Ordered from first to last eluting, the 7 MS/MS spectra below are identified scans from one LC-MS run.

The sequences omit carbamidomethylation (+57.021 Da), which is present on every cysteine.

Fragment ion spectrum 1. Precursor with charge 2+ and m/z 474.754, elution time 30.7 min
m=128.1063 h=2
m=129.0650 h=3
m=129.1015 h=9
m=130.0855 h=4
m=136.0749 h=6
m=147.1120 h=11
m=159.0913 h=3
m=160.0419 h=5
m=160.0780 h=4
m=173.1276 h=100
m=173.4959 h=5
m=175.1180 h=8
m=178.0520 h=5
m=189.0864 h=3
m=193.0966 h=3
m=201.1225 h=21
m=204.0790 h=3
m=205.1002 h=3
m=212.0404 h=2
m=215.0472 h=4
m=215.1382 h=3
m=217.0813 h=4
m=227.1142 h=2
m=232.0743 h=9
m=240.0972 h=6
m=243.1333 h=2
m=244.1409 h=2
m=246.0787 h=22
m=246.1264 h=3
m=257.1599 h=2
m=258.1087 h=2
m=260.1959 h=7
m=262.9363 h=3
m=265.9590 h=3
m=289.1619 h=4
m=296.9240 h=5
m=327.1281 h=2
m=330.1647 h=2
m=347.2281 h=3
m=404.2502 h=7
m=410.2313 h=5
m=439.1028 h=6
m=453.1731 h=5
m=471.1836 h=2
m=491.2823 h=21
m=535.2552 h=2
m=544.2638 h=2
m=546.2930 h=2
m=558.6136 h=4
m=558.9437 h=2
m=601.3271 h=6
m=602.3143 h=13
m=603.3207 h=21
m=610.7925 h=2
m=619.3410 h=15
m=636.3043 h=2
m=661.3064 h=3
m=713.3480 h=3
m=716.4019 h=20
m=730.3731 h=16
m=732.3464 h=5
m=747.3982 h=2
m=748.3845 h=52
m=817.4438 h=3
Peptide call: SLEQSGSLK (99%)
Explained peaks:
  129.1015 y1-18
  130.0855 y1-17
  147.1120 y1
  173.1276 a2
  201.1225 b2
  215.1382 int LE-28
  240.0972 int EQ-18
  243.1333 int LE
  258.1087 int EQ
  260.1959 y2
  330.1647 b3
  347.2281 y3
  404.2502 y4
  491.2823 y5
  601.3271 y6-18
  602.3143 y6-17
  619.3410 y6
  730.3731 y7-18
  748.3845 y7

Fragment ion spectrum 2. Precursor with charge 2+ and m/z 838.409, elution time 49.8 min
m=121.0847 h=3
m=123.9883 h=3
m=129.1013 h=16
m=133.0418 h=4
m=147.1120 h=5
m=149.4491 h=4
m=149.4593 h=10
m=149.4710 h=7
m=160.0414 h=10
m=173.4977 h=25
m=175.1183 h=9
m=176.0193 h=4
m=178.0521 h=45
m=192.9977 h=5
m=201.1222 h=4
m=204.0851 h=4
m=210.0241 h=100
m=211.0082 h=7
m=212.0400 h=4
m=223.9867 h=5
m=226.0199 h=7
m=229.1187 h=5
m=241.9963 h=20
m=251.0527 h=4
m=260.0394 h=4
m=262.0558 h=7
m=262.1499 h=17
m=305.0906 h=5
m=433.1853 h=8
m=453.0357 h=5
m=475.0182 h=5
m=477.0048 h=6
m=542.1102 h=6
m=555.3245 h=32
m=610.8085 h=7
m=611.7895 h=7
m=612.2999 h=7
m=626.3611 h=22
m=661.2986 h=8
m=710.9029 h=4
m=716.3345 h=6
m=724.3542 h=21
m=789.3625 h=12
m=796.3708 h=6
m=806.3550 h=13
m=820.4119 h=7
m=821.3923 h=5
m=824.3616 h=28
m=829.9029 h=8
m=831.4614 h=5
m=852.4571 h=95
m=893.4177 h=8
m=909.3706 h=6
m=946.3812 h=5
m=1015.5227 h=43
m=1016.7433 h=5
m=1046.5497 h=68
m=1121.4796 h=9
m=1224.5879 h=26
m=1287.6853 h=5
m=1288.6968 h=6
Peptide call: VECGSKYPEAPPSVR (99%)
Explained peaks:
  133.0418 C(cam) immonium
  175.1183 y1
  201.1222 a2
  229.1187 b2
  305.0906 int CGS
  433.1853 int CGSK
  555.3245 y5
  626.3611 y6
  661.2986 b6
  724.3542 y13^2
  796.3708 a7
  806.3550 b7-18
  824.3616 b7
  829.9029 prec-17^2
  852.4571 y8
  1015.5227 y9

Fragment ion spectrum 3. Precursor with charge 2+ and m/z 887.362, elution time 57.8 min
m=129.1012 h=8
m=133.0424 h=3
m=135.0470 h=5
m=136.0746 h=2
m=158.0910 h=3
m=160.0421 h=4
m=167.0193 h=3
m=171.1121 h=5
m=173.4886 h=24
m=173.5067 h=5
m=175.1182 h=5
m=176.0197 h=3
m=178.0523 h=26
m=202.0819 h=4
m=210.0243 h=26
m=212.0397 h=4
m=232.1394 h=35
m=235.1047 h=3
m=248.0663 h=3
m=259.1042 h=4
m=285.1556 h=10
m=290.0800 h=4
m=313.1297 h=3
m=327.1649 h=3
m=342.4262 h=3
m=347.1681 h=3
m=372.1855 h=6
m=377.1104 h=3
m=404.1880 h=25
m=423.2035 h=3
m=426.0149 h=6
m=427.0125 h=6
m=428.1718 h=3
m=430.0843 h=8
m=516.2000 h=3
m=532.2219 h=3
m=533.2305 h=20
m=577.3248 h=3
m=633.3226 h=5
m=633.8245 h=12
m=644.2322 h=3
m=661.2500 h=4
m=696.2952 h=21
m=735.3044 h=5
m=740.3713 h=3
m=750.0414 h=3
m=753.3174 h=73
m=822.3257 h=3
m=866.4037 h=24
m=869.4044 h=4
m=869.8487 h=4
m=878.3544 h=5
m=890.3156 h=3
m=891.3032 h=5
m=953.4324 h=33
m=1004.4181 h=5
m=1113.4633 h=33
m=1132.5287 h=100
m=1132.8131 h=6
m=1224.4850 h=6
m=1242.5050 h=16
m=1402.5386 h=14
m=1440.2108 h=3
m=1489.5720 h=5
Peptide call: LGNSCECSLGYEGDGR (99%)
Explained peaks:
  133.0424 C(cam) immonium
  136.0746 Y immonium
  158.0910 y1-17
  171.1121 b2
  175.1182 y1
  202.0819 int NS
  232.1394 y2
  259.1042 int GNS
  285.1556 b3
  290.0800 int CE
  347.1681 y3
  372.1855 b4
  377.1104 int SCE
  404.1880 y4
  516.2000 y5-17
  532.2219 b5
  533.2305 y5
  644.2322 b6-17
  696.2952 y6
  735.3044 y7-18
  753.3174 y7
  866.4037 y8
  878.3544 prec-18^2
  890.3156 b8-18
  891.3032 b8-17
  953.4324 y9
  1113.4633 y10
  1242.5050 y11
  1402.5386 y12
  1489.5720 y13

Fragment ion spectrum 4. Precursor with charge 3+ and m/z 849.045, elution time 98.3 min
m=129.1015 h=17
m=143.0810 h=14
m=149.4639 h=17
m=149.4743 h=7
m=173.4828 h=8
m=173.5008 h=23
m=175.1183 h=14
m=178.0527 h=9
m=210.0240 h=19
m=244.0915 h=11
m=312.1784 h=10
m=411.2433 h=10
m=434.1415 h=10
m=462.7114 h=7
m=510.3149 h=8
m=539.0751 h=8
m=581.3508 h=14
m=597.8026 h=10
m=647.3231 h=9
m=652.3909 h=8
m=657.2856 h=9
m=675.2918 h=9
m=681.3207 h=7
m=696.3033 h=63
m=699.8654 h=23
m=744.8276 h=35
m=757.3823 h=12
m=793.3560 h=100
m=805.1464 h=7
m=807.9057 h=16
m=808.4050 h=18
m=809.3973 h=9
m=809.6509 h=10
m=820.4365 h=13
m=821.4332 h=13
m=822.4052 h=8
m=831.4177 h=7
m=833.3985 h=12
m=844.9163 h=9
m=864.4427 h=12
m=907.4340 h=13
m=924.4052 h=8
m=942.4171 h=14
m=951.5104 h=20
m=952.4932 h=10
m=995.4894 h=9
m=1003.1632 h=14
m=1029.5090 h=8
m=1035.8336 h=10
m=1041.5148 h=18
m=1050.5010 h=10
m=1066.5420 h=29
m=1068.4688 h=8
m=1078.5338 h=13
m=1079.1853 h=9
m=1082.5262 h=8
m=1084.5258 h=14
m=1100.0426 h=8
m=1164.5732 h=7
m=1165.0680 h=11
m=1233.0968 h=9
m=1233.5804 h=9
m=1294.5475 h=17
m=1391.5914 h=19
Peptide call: SSGADGSLPSTPPPPEEEEDDLYR (90%)
Explained peaks:
  175.1183 y1
  244.0915 int GAD
  657.2856 b8-18
  675.2918 b8
  681.3207 y5
  696.3033 y11^2
  744.8276 y12^2
  793.3560 y13^2
  942.4171 b11-18
  1233.5804 b14-18
  1294.5475 y10
  1391.5914 y11

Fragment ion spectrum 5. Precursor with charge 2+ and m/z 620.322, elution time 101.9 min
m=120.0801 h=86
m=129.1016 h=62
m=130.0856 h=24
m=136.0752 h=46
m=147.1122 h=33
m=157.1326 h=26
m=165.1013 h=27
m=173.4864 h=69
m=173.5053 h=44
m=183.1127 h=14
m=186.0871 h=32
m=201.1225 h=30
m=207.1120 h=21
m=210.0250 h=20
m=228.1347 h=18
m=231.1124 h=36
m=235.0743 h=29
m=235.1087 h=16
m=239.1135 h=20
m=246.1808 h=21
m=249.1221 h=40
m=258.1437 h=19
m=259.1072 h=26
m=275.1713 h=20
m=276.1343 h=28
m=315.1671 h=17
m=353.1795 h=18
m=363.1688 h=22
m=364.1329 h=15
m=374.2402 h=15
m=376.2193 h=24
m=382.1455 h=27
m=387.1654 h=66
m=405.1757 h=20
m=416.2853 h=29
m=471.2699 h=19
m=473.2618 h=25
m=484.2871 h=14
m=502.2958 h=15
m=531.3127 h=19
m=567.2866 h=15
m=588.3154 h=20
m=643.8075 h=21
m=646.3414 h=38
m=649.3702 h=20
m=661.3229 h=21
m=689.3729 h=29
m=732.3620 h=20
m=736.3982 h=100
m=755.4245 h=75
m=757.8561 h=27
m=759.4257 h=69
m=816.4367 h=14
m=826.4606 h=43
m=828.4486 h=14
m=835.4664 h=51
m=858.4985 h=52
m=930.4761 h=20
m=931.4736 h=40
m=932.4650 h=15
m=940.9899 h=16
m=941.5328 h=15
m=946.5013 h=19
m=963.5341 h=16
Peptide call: EFQVSFQVQK (99%)
Explained peaks:
  120.0801 F immonium
  129.1016 y1-18
  130.0856 y1-17
  147.1122 y1
  249.1221 a2
  258.1437 y2-17
  259.1072 b2-18
  275.1713 y2
  315.1671 int QVS
  363.1688 int SFQ
  374.2402 y3
  387.1654 b3-18
  405.1757 b3
  473.2618 y8-18^2
  484.2871 y4-18
  502.2958 y4
  649.3702 y5
  736.3982 y6
  835.4664 y7
  946.5013 y8-17
  963.5341 y8

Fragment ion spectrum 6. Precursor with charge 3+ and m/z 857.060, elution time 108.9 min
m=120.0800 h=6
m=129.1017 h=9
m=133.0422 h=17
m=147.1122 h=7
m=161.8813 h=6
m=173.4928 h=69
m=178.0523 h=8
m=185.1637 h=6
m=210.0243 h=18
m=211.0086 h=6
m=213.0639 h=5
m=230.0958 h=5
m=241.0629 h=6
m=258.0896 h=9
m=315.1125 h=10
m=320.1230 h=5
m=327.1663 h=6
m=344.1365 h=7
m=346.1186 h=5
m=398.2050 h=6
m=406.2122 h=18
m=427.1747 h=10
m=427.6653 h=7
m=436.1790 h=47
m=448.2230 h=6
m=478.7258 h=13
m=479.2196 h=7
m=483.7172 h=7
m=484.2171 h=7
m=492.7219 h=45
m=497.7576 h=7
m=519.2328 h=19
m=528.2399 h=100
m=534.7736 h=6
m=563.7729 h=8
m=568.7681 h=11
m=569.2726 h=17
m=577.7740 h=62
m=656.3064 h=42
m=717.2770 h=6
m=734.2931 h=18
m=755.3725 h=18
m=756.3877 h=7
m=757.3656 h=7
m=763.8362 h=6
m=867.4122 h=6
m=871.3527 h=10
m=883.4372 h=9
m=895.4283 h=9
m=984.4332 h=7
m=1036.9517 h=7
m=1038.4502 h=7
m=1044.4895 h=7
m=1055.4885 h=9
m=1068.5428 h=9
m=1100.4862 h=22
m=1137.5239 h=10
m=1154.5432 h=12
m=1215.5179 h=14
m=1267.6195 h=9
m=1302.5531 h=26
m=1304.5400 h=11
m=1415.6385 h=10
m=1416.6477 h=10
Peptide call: CPGGFSQHLAVISDGCQVSYCVK (99%)
Explained peaks:
  120.0800 F immonium
  129.1017 y1-18
  133.0422 a1
  147.1122 y1
  230.0958 a2
  258.0896 b2
  315.1125 b3
  346.1186 int GCQ
  406.2122 y3
  427.1747 b8-18^2
  427.6653 b8-17^2
  436.1790 b8^2
  483.7172 b9-18^2
  484.2171 b9-18^2 isotope
  492.7219 b9^2
  519.2328 b10-18^2
  528.2399 b10^2
  568.7681 b11-18^2
  569.2726 y4
  577.7740 b11^2
  656.3064 y5
  734.2931 b7
  755.3725 y6
  871.3527 b8
  883.4372 y7
  984.4332 b9
  1038.4502 b10-17
  1100.4862 y9
  1137.5239 b11-17
  1154.5432 b11
  1215.5179 y10
  1267.6195 b12
  1302.5531 y11
  1415.6385 y12
  1416.6477 y12 isotope

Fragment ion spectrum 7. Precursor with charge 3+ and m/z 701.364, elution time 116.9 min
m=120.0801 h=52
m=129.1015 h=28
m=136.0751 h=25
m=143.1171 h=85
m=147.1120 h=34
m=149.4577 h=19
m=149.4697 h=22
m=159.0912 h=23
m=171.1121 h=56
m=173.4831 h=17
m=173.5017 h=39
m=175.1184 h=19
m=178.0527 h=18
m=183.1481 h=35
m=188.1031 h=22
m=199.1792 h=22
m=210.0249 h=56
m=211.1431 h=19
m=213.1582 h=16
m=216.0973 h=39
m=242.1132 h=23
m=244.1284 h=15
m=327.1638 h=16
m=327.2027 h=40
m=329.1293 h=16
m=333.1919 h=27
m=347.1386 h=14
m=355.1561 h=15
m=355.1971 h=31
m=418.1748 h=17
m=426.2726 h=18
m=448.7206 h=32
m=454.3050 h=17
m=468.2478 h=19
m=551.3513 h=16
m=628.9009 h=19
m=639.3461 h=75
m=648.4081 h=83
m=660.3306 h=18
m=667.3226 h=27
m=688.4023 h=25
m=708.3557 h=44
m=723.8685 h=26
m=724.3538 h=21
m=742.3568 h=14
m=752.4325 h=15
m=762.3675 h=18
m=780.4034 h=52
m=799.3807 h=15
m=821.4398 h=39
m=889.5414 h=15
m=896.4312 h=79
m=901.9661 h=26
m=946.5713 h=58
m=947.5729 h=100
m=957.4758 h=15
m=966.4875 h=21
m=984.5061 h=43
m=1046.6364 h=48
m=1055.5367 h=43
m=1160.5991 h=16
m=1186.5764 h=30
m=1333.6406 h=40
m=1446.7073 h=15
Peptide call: AVEGSVLISSSSDHSLTVWK (90%)
Explained peaks:
  129.1015 y1-18
  143.1171 a2
  147.1120 y1
  159.0912 W immonium
  171.1121 b2
  244.1284 int GSV
  333.1919 y2
  667.3226 y12^2
  723.8685 y13^2
  780.4034 y14^2
  821.4398 y15-17^2
  901.9661 y17^2
  957.4758 y18-18^2
  966.4875 y18^2
  1333.6406 y12
  1446.7073 y13
Probable co-eluting peptide: SGPIVGGALPPPPIK/2 at m/z 700.42, with b3 242.1132, b4 355.1971, y4 454.3050, y5 551.3513, b8 639.3461, y6 648.4081, b9 752.4325, y10 946.5713

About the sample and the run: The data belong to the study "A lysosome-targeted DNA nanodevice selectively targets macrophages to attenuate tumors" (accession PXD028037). Taxonomy: Mus musculus. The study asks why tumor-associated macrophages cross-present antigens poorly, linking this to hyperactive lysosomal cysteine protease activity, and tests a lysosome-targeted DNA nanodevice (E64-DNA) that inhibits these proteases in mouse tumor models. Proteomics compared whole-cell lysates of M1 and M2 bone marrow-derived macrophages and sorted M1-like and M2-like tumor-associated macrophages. Proteins were proteolysed with trypsin. Acquired on Orbitrap Fusion Lumos with HCD.